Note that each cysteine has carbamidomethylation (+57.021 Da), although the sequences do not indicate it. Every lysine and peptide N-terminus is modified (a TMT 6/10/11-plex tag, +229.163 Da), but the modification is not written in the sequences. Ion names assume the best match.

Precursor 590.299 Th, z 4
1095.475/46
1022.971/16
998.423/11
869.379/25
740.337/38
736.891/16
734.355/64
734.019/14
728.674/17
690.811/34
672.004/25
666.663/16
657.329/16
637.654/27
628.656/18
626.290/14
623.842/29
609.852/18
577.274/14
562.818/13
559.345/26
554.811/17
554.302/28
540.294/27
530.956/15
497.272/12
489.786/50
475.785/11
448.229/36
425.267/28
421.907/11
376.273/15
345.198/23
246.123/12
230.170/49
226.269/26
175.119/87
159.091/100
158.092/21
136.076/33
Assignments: y1 175.119; y3 448.229; y4 577.274; y5 740.337; y6 869.379; y7 998.423; y8 1095.475; y9²⁺ 626.290; y10²⁺ 690.811; y13³⁺ 672.004; b1 345.198; b3²⁺ 425.267; b4²⁺ 489.786; b5²⁺ 554.302; b6³⁺ 421.907; b8³⁺ 497.272; b9³⁺ 540.294; b11³⁺ 637.654; b12³⁺ 666.663; y1-NH3 158.092; b6-NH3²⁺ 623.842; b8-NH3²⁺ 736.891; Imm-Y 136.076; Imm-W 159.091; cleaved tag 230.170
Candidate: DFKEERPEEYESWR - almost certain, 99%
Molecular formula: C100[13C]8H158N24[15N]2O33
Share of listed intensity explained: 73%
Bonds covered: 12 of 13
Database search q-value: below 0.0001
Protein's organism: Homo sapiens
Neutral mass: 2357.167 Da
Stretches of unproven order: F2-K3

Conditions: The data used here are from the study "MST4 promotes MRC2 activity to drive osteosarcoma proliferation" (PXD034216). Sample source (organism): Homo sapiens. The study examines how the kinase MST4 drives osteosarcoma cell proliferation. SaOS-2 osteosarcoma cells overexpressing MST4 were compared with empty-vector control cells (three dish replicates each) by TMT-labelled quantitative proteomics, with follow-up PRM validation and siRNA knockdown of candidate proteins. The protease here was trypsin. Fragmentation by HCD; spectra measured on Orbitrap Fusion.